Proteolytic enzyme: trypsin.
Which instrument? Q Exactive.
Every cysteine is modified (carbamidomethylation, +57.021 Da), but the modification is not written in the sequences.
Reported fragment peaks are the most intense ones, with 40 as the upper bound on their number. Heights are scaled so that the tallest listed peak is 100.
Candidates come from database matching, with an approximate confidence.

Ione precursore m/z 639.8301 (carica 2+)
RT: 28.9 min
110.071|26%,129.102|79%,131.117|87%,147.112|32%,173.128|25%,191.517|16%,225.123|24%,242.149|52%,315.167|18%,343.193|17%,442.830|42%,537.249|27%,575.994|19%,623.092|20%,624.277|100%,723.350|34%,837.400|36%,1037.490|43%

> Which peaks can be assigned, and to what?
129.102 is y1-H2O | 147.112 is y1 | 225.123 is b2-NH3 | 242.149 is b2 | 315.167 is internal TVN | 343.193 is b3 | 537.249 is y5 | 624.277 is y6 | 723.350 is y7 | 837.400 is y8

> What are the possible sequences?
#1 IQTVNVSSSSEK, 99%

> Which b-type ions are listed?
b2 and b3.

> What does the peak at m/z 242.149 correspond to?
The m/z 242.149 peak is b2, meaning the first 2 residues (IQ), charge 1+.